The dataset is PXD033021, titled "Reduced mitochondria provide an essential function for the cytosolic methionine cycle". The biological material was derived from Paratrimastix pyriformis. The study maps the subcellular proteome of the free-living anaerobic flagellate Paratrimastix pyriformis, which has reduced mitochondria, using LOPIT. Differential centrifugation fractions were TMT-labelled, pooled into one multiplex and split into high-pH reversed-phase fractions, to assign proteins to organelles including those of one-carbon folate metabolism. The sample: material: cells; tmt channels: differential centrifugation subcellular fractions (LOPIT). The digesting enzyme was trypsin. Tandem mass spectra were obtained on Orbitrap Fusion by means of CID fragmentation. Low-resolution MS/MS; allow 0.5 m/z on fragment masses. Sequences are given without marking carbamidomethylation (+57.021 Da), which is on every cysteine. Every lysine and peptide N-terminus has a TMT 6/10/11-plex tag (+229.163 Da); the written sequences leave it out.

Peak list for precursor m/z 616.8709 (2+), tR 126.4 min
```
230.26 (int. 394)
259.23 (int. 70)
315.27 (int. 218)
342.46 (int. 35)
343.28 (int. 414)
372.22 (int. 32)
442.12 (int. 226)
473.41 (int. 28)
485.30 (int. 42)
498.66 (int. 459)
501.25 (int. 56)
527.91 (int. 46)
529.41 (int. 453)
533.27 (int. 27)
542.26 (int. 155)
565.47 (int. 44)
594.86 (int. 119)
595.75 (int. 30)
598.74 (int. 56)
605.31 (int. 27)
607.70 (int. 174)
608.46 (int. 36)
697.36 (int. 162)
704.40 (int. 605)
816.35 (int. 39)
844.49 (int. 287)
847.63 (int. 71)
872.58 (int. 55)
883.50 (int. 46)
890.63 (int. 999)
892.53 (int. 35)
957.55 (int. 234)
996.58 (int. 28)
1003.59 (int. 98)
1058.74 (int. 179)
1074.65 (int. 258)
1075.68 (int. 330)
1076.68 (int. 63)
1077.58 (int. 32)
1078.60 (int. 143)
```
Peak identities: y6 (704.40) | y7 +W (890.63) | b1 +I (343.28) | b2 +W (529.41) | b4 +PA (697.36) | b5 +F (844.49) | b6 +I (957.55) | b7 +T (1058.74) | y2-NH3 (259.23) | y3-NH3 (372.22) | y7-H2O (872.58) | a1 (315.27) | a2 (501.25)
Best hit: IWPAFITR [high]
Molecular formula: C58[13C]4H94N13[15N]O12
Monoisotopic mass: 1231.7280 Da
Share of listed intensity explained: 55%
Bonds covered: 6 of 7
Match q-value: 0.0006
Protein: ATPase AAA-type core domain-containing protein (PAPYR_6454, A0ABQ8UF68)
Location: 88-95
Measured neutral mass: 1231.727 Da